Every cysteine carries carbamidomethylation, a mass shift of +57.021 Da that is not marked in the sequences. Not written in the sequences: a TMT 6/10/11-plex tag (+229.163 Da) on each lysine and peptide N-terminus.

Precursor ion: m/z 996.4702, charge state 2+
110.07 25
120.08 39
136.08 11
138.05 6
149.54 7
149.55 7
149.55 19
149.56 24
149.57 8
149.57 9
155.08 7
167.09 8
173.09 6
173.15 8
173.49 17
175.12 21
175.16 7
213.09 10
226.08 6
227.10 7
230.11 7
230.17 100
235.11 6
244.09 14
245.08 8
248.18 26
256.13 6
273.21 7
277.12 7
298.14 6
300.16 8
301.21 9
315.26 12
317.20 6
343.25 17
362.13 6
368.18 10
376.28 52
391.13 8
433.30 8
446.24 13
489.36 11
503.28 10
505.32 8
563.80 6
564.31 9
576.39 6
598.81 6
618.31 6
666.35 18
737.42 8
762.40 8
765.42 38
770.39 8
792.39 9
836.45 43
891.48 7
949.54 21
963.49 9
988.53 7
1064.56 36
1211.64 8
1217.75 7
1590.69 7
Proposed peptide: LCYVALDFENEM(+15.99)ATA 99%
Modified residues: oxidation on M12; Calculated monoisotopic mass: 1990.9219 Da; Precursor error: +2.0 ppm; Backbone bonds with an ion: 8 of 14; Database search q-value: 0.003; Neutral mass: 1990.926 Da; Peptide ends: one end was not made by the enzyme; Residues the ladder does not order: E9-A15
Interpreted peaks: 120.08 = immonium F | 136.08 = immonium Y | 173.09 = y2-H2O | 230.17 = intact tag | 300.16 = internal ALD | 315.26 = a1 | 343.25 = b1 | 391.13 = internal NEM(+15.99) | 503.28 = b2 | 666.35 = b3 | 737.42 = a4 | 765.42 = b4 | 836.45 = b5 | 949.54 = b6 | 1064.56 = b7 | 1211.64 = b8

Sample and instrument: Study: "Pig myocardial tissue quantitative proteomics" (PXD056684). The biological source of the sample is Sus scrofa domesticus. The sample: strain: Large White; material: myocardial tissue. The protease used was trypsin. Peptides were fragmented with HCD and the spectra were recorded on Orbitrap Fusion.